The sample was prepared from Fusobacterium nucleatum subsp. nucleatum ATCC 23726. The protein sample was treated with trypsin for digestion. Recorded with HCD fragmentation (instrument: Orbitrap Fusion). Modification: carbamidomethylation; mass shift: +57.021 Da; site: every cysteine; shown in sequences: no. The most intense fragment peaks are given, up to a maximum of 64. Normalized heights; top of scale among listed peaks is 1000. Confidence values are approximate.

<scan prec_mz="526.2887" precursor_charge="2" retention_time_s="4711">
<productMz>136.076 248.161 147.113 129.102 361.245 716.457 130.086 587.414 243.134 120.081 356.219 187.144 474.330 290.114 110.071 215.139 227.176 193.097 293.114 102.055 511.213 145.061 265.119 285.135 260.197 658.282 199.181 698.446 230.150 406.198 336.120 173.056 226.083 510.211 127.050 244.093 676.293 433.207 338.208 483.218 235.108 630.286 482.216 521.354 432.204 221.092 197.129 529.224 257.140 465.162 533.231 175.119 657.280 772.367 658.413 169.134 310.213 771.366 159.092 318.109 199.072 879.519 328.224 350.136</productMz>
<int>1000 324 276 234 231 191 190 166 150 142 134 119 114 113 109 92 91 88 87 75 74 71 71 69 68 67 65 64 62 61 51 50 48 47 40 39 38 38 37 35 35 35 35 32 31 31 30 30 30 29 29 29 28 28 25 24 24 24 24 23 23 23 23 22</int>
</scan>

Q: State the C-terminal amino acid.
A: K (lysine).

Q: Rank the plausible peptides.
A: DGYELIITK
Reliability: 0.99
Could also be: none close

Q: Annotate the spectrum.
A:
102.055 imm. E
129.102 y1-H2O
130.086 y1-NH3
136.076 imm. Y
145.061 a2
147.113 y1
173.056 b2
187.144 int. IT-CO
193.097 int. GY-CO
197.129 int. IT-H2O
199.181 int. LI-CO
215.139 int. IT
221.092 int. GY
227.176 int. LI
230.150 y2-H2O
243.134 int. EL
248.161 y2
265.119 int. YE-CO
293.114 int. YE
310.213 int. IIT-H2O
318.109 b3-H2O
328.224 int. IIT
336.120 b3
338.208 int. ELI-H2O
350.136 int. GYE
356.219 int. ELI
361.245 y3
406.198 int. YEL
465.162 b4
474.330 y4
587.414 y5
698.446 y6-H2O
716.457 y6
879.519 y7

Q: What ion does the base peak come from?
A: The peak at m/z 136.076 is the ion imm. Y, which here means the immonium ion of tyrosine.

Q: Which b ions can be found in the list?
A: b2, b3 and b4.

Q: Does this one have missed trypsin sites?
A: None were missed.